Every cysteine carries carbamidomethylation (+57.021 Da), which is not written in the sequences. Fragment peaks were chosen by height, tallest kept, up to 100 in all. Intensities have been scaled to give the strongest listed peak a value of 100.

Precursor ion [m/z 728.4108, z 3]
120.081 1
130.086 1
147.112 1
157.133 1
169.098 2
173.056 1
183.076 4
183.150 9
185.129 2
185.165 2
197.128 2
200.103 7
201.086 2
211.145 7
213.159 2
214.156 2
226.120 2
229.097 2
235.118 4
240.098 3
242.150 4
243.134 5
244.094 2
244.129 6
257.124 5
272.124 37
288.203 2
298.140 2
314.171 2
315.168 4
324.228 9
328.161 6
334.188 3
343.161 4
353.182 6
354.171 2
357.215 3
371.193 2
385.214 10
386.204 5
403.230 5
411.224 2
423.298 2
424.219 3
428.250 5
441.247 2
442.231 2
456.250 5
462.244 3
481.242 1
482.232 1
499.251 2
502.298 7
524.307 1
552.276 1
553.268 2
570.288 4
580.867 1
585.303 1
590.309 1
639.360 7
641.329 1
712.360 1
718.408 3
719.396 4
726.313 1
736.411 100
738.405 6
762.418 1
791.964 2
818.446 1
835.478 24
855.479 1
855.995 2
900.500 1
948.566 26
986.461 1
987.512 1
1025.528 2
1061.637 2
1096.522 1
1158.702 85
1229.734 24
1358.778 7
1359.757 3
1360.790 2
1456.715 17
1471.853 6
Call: GDVLAQQLEAPIIVPHVQQK 99%
PTMs: none; Elemental formula: C98H163N27O29; Monoisotopic mass: 2182.2110 Da; Mass error: -0.2 ppm; Share of listed intensity explained: 85%; Bonds covered: 16 of 19; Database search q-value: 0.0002; Order not shown by the fragments: G1-D2
Fragment annotation: 147.11 y1 | 403.23 y3 | 502.30 y4 | 639.36 y5 | 736.41 y6 | 835.48 y7 | 948.57 y8 | 1061.64 y9 | 1158.70 y10 | 1229.73 y11 | 1358.78 y12 | 1471.85 y13 | 173.06 b2 | 272.12 b3 | 385.21 b4 | 456.25 b5 | 712.36 b7 | 1025.53 b10 | 130.09 y1-NH3 | 386.20 y3-NH3 | 818.45 y7-NH3 | 791.96 y14-NH3^2 | 855.48 y15-H2O^2 | 244.13 a3 | 357.22 a4 | 428.25 a5 | 157.13 internal-LA-CO | 169.10 internal-AP | 183.08 internal-EA-H2O | 183.15 internal-PI-CO | 185.13 internal-LA | 185.17 internal-VL-CO | 197.13 internal-VP | 200.10 internal-AQ | 201.09 internal-EA | 211.15 internal-PI | 213.16 internal-VL | 214.16 internal-QL-CO | 235.12 internal-PH | 242.15 internal-QL | 243.13 internal-LE | 257.12 internal-QQ | 298.14 internal-EAP | 314.17 internal-LEA | 324.23 internal-PII | 328.16 internal-AQQ | 334.19 internal-VPH | 353.18 internal-QLE-H2O | 371.19 internal-QLE | 411.22 internal-LEAP | 423.30 internal-PIIV | 441.25 internal-LAQQ | 442.23 internal-QLEA | 462.24 internal-PHVQ | 499.25 internal-QQLE | 590.31 internal-PHVQQ

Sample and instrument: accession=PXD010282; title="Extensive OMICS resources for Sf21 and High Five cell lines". Organisms in this study: Spodoptera frugiperda and Trichoplusia ni. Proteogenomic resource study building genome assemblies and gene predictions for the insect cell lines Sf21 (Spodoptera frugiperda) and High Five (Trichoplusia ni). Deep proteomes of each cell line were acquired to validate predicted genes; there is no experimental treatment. The sample: strain: High Five; material: cells; extract: tryptic peptides, high pH reversed-phase prefractionated; method: MaxQuant Andromeda peak list, HCD FTMS. Protease: trypsin. Where isotope peaks gave a fragment's charge, it was converted to its singly charged m/z.